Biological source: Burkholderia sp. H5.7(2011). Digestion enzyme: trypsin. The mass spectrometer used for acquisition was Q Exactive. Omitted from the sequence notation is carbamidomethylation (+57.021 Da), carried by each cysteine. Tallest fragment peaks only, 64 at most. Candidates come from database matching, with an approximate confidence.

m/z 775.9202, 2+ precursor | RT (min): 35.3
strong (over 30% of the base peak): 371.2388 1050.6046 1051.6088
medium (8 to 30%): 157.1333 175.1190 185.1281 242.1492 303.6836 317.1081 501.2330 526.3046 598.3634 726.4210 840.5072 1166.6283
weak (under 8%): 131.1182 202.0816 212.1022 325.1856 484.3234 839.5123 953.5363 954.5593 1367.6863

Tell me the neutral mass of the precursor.
1549.826 Da, calculated as (m/z − 1.00728) × 2.

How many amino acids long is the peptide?
14 amino acid residues.

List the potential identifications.
LASNDPNLQNIPVR
Est. probability: 99%

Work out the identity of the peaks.
  157.1333 a2
  175.1190 y1
  185.1281 b2
  202.0816 internal-SN
  212.1022 internal-PN
  242.1492 internal-LQ
  317.1081 internal-SND
  325.1856 internal-PNL
  371.2388 y3
  484.3234 y4
  501.2330 b5
  598.3634 y5
  726.4210 y6
  839.5123 y7
  953.5363 y8
  1050.6046 y9

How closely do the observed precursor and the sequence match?
Calc. m/z 775.9179, error +3.0 ppm.

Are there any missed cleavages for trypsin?
No.

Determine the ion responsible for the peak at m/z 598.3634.
It is y5 at m/z 598.3634: the last 5 residues (NIPVR), charge 1+.

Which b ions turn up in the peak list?
b2 and b5.